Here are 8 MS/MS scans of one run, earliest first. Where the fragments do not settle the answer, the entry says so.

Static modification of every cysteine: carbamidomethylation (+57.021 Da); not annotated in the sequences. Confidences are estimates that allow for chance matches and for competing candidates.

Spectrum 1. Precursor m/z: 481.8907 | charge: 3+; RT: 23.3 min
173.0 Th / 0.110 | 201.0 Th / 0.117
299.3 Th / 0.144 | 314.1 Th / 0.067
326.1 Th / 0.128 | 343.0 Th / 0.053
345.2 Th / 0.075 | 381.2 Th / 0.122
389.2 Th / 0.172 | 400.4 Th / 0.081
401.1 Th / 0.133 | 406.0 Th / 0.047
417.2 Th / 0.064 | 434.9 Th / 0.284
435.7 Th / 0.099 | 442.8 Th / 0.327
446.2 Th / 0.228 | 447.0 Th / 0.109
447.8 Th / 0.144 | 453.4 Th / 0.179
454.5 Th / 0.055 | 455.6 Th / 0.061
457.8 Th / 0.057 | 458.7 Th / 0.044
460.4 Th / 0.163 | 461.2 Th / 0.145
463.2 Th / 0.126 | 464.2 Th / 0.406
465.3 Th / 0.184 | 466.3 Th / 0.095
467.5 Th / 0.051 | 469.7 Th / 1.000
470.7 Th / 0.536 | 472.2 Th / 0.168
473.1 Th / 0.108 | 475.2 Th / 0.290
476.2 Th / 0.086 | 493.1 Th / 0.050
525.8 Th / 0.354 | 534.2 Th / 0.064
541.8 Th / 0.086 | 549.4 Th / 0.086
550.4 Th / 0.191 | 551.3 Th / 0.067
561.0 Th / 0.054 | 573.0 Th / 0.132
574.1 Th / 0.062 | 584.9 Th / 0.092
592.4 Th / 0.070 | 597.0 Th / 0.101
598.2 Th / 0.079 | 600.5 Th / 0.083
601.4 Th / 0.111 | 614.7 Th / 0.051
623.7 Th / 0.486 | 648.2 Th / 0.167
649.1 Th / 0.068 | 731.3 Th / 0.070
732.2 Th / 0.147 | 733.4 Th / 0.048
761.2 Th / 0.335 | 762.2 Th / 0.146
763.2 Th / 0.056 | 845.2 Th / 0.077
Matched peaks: 201.0 b2, 550.4 b12²⁺, 648.2 y6, 649.1 y6 isotope
ID: AEDGAAPSPSSETPK [90%]
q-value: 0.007
Neutral mass: 1442.650 Da

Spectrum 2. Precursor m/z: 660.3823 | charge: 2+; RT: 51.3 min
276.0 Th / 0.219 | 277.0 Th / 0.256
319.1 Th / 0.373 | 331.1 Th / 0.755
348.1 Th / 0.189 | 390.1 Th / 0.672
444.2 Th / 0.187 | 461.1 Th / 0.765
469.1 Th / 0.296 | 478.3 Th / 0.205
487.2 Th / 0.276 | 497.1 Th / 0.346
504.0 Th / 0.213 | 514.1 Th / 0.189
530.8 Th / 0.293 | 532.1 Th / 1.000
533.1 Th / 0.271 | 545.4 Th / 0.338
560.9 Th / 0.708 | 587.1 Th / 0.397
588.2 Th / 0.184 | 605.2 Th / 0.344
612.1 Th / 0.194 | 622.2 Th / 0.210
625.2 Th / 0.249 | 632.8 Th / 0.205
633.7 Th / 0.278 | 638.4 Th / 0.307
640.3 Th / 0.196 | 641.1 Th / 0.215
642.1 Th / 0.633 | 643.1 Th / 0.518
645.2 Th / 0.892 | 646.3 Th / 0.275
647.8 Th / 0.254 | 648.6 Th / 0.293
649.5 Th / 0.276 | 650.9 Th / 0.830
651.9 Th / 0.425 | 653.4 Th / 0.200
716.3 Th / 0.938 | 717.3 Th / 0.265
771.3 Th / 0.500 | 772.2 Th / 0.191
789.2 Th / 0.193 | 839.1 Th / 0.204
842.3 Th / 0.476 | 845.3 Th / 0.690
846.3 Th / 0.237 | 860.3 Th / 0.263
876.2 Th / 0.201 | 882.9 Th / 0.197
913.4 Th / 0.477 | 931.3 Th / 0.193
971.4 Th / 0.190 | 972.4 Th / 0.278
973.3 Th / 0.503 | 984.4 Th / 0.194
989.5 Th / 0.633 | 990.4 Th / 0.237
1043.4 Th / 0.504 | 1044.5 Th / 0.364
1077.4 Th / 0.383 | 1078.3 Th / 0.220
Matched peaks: no assignments
ID: no peptide assigned
Neutral mass: 1318.750 Da

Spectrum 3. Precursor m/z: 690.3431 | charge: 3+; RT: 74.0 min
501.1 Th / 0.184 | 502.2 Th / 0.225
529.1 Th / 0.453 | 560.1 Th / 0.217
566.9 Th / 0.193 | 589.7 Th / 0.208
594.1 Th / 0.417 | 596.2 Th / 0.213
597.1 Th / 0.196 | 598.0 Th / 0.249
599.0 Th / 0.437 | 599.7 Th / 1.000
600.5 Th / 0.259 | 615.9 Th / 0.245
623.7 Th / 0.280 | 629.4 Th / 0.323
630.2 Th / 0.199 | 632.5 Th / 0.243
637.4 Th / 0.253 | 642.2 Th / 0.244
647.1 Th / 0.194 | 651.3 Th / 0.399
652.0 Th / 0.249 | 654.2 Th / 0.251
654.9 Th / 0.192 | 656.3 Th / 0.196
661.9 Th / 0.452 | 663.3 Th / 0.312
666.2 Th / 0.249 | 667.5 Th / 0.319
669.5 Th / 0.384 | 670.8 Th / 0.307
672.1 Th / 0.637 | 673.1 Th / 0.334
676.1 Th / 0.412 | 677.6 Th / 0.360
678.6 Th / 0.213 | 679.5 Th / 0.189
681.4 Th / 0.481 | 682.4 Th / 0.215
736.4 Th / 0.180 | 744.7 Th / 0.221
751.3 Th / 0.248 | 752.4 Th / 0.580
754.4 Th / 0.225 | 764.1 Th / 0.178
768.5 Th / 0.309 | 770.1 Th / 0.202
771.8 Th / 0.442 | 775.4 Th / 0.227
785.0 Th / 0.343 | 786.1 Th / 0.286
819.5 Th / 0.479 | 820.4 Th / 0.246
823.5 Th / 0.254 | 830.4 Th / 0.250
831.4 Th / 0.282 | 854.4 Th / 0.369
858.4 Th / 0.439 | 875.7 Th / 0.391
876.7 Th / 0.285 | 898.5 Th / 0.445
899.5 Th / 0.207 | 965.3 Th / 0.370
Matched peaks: 651.3 y12²⁺, 736.4 y14²⁺, 768.5 b7, 819.5 b15²⁺
ID: HEIAFLGPPSEAMWALGDK [90%]
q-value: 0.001
Neutral mass: 2068.007 Da

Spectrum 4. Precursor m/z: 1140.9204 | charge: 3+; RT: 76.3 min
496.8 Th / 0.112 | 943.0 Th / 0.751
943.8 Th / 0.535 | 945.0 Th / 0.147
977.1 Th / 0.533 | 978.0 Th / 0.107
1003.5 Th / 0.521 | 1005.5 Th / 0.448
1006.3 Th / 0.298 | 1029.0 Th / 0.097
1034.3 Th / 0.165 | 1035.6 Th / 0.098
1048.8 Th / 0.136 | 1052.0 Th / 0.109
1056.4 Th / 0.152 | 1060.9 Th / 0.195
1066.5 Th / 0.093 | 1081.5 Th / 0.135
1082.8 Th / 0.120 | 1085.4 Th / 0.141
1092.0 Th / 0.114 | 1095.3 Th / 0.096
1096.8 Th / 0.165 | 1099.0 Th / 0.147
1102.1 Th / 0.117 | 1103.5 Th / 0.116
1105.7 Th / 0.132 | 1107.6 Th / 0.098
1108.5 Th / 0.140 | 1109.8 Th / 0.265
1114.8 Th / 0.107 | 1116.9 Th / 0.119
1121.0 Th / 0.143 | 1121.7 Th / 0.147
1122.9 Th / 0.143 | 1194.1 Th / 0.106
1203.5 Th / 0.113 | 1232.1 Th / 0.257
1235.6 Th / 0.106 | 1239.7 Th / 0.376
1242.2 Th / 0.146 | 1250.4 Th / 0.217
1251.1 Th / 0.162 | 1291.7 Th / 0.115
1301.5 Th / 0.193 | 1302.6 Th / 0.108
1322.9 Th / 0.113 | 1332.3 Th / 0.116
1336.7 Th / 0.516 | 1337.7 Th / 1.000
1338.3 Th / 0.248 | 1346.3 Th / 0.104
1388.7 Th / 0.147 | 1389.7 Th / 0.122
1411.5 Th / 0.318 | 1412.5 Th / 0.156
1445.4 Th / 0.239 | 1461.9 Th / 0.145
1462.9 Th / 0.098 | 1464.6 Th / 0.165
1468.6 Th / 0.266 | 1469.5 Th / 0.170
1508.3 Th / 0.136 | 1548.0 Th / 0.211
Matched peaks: 977.1 y19²⁺, 1005.5 y20²⁺, 1034.3 y10, 1095.3 b11-NH3, 1194.1 b24²⁺, 1203.5 y24²⁺, 1232.1 y25²⁺, 1250.4 b25²⁺, 1301.5 y13, 1302.6 y13 isotope, 1332.3 y27²⁺, 1388.7 y14, 1389.7 y14 isotope, 1411.5 b14, 1412.5 b14 isotope, 1445.4 y29²⁺, 1468.6 b15, 1469.5 b15 isotope
ID: RGCGTPEAEGPLSVGPPPCLSPGLLGPLPTPSPR [90%]
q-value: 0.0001
Neutral mass: 3419.739 Da

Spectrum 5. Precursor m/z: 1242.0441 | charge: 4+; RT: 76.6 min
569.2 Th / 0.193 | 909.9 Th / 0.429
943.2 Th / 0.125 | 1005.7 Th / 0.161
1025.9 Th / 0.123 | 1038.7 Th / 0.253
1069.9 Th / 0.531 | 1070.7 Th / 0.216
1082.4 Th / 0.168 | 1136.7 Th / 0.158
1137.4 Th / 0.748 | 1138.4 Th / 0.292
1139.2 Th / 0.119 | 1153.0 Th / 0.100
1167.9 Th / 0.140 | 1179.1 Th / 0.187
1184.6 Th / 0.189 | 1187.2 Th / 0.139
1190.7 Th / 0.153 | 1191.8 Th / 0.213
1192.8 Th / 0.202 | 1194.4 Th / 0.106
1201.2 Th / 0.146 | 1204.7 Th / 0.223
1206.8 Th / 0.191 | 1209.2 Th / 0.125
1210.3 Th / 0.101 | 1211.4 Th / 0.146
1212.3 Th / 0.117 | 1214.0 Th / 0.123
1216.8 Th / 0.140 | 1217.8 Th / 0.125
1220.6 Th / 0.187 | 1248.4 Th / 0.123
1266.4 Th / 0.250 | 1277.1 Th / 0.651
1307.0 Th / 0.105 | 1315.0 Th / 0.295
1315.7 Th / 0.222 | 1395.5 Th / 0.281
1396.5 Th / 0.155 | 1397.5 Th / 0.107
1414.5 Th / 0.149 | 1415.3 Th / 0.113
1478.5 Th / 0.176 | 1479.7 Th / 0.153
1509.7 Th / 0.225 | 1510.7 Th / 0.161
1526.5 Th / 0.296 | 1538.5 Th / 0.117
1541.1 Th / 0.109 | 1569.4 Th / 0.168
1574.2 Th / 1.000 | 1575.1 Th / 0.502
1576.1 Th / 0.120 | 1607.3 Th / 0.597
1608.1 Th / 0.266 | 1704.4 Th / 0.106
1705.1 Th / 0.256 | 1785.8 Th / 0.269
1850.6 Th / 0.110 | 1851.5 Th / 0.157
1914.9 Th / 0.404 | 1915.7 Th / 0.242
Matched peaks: 569.2 y9²⁺, 909.9 y14²⁺ or b22³⁺, 1005.7 b16²⁺, 1069.9 b17²⁺, 1082.4 b26³⁺, 1136.7 b27³⁺, 1137.4 y9, 1138.4 y9 isotope, 1248.4 y10-H2O, 1266.4 y10, 1277.1 b30³⁺, 1315.0 b21²⁺, 1395.5 y11, 1396.5 y11 isotope, 1414.5 y22²⁺, 1478.5 y23²⁺, 1509.7 b24²⁺ or a12, 1526.5 b36³⁺, 1569.4 b37³⁺, 1574.2 b25²⁺, 1607.3 b38³⁺, 1704.4 b27²⁺, 1785.8 b28²⁺, 1850.6 b29²⁺, 1914.9 b30²⁺
ID: KVHIEPWEEPYEELETEPYTEPYEEPYYEEPDEDYEEIK [90%]
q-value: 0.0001
Neutral mass: 4964.147 Da

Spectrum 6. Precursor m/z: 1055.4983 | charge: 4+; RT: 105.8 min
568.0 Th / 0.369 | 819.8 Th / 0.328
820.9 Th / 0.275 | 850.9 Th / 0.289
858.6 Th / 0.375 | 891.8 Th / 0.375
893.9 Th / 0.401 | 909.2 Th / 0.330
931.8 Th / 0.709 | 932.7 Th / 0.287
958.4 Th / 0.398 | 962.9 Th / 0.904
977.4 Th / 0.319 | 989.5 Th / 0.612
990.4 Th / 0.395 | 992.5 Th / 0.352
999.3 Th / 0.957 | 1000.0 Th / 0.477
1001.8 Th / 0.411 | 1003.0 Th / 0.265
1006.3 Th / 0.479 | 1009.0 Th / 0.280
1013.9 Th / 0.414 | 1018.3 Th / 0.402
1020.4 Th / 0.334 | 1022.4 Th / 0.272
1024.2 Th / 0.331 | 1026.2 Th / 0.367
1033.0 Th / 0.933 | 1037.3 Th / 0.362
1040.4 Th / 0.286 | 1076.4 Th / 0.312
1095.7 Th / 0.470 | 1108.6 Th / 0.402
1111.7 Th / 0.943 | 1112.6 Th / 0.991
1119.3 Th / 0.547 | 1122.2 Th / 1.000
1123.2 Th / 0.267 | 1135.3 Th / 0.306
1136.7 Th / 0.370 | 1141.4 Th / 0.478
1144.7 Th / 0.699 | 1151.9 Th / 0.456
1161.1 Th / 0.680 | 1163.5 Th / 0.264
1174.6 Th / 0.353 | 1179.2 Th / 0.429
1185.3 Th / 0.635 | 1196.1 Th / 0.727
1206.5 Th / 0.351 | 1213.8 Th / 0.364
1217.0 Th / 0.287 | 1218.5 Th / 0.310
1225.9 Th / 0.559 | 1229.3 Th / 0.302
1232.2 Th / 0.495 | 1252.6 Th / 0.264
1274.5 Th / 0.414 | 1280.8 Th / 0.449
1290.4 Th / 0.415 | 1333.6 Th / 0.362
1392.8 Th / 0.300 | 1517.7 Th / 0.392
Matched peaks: 568.0 y4, 1111.7 y19²⁺, 1161.1 y20²⁺, 1179.2 b21²⁺, 1217.0 y21-NH3²⁺ or y21-H2O²⁺, 1225.9 y21²⁺, 1290.4 y22²⁺, 1517.7 b28²⁺
ID: MLGQTPTKEELDAIIEEVDEDGSGTIDFEEFLVM(+15.99)M(+15.99)VR [55%]; alternatively other [45%]
Neutral mass: 4217.964 Da

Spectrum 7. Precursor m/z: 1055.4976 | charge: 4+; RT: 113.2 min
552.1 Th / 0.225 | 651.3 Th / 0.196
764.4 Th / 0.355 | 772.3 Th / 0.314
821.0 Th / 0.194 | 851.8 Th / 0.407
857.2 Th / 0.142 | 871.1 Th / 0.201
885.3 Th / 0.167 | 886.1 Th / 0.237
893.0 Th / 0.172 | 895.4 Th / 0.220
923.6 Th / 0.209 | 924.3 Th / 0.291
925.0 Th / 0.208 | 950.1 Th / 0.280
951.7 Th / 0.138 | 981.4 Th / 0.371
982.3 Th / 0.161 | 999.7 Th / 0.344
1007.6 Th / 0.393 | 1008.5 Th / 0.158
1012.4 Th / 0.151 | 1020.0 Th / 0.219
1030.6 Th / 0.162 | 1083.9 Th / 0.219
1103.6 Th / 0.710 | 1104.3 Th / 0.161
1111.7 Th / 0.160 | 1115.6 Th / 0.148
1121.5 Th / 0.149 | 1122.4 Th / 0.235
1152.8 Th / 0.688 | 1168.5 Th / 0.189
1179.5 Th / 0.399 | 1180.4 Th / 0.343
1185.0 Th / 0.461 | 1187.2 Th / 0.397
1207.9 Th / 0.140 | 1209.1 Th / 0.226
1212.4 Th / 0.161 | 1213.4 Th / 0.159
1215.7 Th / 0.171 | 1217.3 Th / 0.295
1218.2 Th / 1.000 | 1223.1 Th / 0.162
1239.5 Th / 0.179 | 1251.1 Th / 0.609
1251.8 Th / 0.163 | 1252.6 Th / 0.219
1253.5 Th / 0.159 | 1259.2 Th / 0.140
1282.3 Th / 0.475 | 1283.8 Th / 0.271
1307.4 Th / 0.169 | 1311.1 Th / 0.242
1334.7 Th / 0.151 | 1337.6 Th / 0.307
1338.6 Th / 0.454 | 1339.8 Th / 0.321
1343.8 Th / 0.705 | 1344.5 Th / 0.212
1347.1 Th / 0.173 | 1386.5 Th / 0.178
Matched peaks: 552.1 y4, 651.3 y5, 764.4 y6, 772.3 b14²⁺, 895.4 y15²⁺, 1007.6 b18²⁺, 1103.6 y19²⁺, 1187.2 b21²⁺, 1215.7 b22²⁺, 1259.2 b23²⁺, 1282.3 y22²⁺, 1338.6 y23²⁺ or b25²⁺
ID: M(+15.99)LGQTPTKEELDAIIEEVDEDGSGTIDFEEFLVM(+15.99)MVR [45%]; alternatively M(+15.99)LGQTPTKEELDAIIEEVDEDGSGTIDFEEFLVMM(+15.99)VR [45%]
The doubt is over which residue is modified.
Neutral mass: 4217.961 Da

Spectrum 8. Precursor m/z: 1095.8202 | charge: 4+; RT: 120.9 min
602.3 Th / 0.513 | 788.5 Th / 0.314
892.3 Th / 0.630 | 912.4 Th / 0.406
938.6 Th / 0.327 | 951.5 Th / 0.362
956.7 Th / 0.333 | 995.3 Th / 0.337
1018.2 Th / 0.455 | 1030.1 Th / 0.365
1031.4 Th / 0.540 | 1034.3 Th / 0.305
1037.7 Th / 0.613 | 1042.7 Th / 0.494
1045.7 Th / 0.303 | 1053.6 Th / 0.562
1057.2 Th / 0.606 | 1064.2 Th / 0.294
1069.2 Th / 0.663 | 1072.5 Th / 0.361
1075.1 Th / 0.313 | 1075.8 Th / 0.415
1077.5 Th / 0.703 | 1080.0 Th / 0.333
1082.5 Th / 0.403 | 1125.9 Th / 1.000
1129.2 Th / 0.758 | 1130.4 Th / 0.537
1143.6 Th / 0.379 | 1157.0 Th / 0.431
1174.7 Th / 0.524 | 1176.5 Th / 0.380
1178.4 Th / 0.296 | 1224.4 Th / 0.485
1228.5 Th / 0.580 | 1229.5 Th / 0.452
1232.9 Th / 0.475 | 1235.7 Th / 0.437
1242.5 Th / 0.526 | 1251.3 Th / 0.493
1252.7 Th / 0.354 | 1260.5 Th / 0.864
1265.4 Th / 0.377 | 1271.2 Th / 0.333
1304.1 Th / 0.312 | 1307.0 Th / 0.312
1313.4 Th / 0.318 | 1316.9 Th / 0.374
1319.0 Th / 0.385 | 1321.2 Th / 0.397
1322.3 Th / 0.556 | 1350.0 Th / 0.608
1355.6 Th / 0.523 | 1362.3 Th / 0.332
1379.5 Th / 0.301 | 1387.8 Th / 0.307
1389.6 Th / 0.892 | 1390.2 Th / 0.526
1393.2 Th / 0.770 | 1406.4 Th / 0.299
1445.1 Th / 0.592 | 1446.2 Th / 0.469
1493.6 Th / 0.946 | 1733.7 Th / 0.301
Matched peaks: 602.3 y6, 788.5 y7, 956.7 b17²⁺, 1030.1 b18²⁺, 1031.4 y9, 1080.0 b19²⁺, 1143.6 b20²⁺, 1178.4 y10, 1232.9 y32³⁺, 1265.4 y11, 1355.6 y23²⁺ or b35³⁺, 1379.5 y12, 1389.6 y36³⁺, 1406.4 b37-H2O³⁺ or b37-NH3³⁺, 1445.1 b25²⁺
ID: LTPFILGALIAMYEHKIFVQGIMWDINSFDQWGVELGK [90%]
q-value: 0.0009
Neutral mass: 4379.252 Da

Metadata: The protease used was trypsin. Fragmentation | CID. The fragment scans are low resolution (about ±0.5 m/z).